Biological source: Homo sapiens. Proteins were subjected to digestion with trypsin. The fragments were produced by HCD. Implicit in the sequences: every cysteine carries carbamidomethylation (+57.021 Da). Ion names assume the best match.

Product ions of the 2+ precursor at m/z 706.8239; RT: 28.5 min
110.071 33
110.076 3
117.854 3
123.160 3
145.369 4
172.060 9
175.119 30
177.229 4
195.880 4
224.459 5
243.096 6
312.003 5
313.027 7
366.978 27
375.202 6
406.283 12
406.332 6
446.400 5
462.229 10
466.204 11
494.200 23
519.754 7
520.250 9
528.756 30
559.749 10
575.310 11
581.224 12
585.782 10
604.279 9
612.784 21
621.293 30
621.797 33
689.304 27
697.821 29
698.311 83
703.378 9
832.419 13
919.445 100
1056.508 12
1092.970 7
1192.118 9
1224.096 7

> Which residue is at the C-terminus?
Arginine, symbol R.

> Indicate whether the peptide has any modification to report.
Yes; acetylation on the N-terminus.

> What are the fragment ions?
175.119 = y1 +R, 375.202 = y3 +AE, 462.229 = y4 +S, 575.310 = y5 +L, 703.378 = y6 +Q, 832.419 = y7 +E, 919.445 = y8 +S, 1056.508 = y9 +H, 528.756 = y9 2+, 585.782 = y10 2+ +N, 621.293 = y11 2+ +A, 172.060 = b1 +[Acetyl]-E, 243.096 = b2 +A, 494.200 = b4 +NH, 581.224 = b5 +S, 519.754 = y9-H2O 2+, 520.250 = y9-NH3 2+, 612.784 = y11-NH3 2+, 466.204 = a4, 697.821 = parent-H2O 2+, 698.311 = parent-NH3 2+, 110.071 = Imm-H, 621.797 = y11 2+ iso1

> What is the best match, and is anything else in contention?
[Acetyl]-EANHSEQLSAER (confidence 0.99)

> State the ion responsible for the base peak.
Identity of m/z 919.445: y8 - the last 8 residues (SEQLSAER), charge 1+.

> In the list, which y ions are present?
y1, y3, y4, y5, y6, y7, y8, y9, y10 and y11.

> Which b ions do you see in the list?
b1, b2, b4 and b5.

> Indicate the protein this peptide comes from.
Beta-taxilin (TXLNB, Q8N3L3), residues 2 to 13.